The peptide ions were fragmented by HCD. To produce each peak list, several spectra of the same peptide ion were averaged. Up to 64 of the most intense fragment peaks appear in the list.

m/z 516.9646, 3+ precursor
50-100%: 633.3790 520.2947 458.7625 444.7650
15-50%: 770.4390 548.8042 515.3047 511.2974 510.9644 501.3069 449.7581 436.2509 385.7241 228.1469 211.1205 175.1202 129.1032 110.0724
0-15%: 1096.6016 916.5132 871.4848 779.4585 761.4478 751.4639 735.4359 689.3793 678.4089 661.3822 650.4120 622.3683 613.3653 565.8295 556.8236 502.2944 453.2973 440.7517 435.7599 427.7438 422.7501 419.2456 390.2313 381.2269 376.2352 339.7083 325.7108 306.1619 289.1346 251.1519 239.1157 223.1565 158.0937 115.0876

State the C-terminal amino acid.
Arginine, symbol R.

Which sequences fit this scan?
ARPKPGATHITIMR - 0.99

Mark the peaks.
110.07 immonium H, 158.09 y1-NH3+, 175.12 y1+, 211.12 b2-NH3+, 223.16 internal HI-CO, 228.15 b2+, 239.12 internal TH, 251.15 internal HI, 289.13 y2-NH3+, 306.16 y2+, 339.71 b7++, 381.23 b8-H2O++, 385.72 y6++, 390.23 b8++, 419.25 y3+, 436.25 y7++, 449.76 b9-H2O++, 453.30 b4+, 458.76 b9++, 510.96 precursor-H2O+++, 511.30 precursor-NH3+++, 515.30 b10++, 520.29 y4+, 548.80 y10++, 556.82 b11-H2O++, 565.83 b11++, 613.37 b12-H2O++, 622.37 b12++, 633.38 y5+, 650.41 a7+, 661.38 y12++, 678.41 b7+, 751.46 a8+, 761.45 b8-H2O+, 770.44 y6+, 779.46 b8+, 871.48 y7+, 916.51 b9+, 1096.60 y10+

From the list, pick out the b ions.
b2, b4, b7, b8, b9, b10, b11 and b12.

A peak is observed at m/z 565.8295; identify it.
The signal at m/z 565.8295 corresponds to b11++, namely the first 11 residues (ARPKPGATHIT), charge 2+.

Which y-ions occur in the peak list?
y1, y2, y3, y4, y5, y6, y7, y10 and y12.